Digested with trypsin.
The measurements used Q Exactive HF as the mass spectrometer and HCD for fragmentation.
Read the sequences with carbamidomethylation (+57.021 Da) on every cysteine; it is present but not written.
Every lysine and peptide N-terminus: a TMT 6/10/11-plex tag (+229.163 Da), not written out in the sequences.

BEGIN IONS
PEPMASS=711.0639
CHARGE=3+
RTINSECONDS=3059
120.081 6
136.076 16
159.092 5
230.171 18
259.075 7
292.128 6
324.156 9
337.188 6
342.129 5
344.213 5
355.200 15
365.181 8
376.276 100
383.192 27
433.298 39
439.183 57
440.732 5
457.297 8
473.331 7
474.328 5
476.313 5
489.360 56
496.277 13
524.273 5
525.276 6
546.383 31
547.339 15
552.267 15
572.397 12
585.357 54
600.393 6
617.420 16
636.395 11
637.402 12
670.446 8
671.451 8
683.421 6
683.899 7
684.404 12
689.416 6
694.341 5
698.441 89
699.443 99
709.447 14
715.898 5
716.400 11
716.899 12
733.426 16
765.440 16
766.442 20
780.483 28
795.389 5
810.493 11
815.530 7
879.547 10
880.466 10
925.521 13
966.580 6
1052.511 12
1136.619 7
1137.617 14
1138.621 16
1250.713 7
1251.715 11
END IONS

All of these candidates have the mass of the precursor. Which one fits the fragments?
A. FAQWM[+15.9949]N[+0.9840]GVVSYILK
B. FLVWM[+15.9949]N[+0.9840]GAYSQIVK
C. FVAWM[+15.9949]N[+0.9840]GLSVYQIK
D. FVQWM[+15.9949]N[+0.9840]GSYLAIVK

C, FVAWM[+15.9949]N[+0.9840]GLSVYQIK. How many b and y ions does each candidate match? 3 for A, 2 for B, 12 for C and 3 for D.

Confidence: 0.98
Peak annotations:
ion	m/z
y1	376.28
y2	489.36
y3	617.42
y4	780.48
y5	879.55
y6	966.58
y9	1251.72
b2	476.31
b3	547.34
b4	733.43
b5	880.47
b7	1052.51
y3-NH3	600.39
immonium F	120.08
immonium Y	136.08
immonium W	159.09
tag ion	230.17